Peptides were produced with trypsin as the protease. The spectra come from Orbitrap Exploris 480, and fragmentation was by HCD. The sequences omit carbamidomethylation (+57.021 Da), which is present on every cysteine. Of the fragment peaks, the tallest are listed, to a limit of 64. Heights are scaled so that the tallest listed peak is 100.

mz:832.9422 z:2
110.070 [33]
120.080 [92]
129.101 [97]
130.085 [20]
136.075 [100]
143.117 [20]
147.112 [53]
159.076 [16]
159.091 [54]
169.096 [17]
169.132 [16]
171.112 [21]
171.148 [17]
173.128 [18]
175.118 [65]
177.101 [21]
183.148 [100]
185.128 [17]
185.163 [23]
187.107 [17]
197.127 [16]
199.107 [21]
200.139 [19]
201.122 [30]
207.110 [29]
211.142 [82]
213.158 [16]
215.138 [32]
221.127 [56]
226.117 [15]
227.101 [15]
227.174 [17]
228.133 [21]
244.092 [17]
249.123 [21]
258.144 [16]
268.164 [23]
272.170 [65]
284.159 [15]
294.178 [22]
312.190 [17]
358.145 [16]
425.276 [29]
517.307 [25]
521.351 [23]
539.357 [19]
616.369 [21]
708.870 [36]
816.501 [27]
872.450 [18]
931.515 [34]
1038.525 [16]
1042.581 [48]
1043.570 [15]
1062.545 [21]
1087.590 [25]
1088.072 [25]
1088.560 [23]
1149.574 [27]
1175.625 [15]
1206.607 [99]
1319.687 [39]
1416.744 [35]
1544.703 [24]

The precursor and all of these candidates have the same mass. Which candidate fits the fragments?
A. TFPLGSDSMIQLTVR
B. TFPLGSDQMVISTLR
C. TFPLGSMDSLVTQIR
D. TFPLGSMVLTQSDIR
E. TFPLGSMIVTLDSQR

Answer: C, TFPLGSMDSLVTQIR.

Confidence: almost certain, 99%
Fragment ions: imm. F 120.080 | y1 175.118 | a2 221.127 | b2 249.123 | LGS internal 258.144 | PLG internal 268.164 | y4 517.307 | y5 616.369 | y13^2 708.870 | y7 816.501 | y8 931.515 | y9 1062.545 | y10 1149.574 | y11 1206.607 | y12 1319.687 | y13 1416.744